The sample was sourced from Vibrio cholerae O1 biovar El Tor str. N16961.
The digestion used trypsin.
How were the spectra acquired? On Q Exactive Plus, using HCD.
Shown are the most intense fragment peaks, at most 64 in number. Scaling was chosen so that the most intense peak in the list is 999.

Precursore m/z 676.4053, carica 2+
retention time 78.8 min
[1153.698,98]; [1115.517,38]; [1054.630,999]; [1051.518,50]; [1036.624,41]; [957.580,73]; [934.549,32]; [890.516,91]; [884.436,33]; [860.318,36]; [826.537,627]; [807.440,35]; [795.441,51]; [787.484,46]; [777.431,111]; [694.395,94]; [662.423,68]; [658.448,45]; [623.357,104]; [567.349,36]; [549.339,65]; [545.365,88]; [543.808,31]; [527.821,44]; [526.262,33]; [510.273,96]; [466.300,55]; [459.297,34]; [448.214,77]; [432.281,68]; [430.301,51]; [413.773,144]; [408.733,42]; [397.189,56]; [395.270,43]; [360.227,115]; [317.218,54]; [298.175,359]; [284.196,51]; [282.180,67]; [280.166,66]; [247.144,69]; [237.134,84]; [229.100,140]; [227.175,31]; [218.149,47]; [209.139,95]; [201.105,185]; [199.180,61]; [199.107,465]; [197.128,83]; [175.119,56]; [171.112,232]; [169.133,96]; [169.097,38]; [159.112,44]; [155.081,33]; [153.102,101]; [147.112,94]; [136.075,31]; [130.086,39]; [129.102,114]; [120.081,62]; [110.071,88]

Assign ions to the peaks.
147.112: y1
432.281: y4
545.365: y5
658.448: y6
826.537: y8
413.773: y8^2+
957.580: y9
1054.630: y10
527.821: y10^2+
1153.698: y11
199.107: b2
298.175: b3
807.440: b8
129.102: y1-H2O
130.086: y1-NH3
1036.624: y10-H2O
280.166: b3-H2O
171.112: a2
169.097: PA internal
169.133: PV-CO internal
197.128: PV internal
199.180: II-CO internal
201.105: PM-CO internal
227.175: II internal
229.100: PM internal
282.180: PAI internal
397.189: PMPA internal
466.300: PAIIA internal
510.273: PMPAI internal
567.349: PAIIAT internal
623.357: PMPAII internal

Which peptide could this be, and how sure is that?
TPVPMPAIIATIK (high, 99%)

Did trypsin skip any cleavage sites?
Missed sites: 0.

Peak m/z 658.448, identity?
It is y6 at m/z 658.448: the last 6 residues (IIATIK), charge 1+.

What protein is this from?
KfrA N-terminal DNA-binding domain-containing protein (VC_0882, Q9KTM0), residues 35 to 47.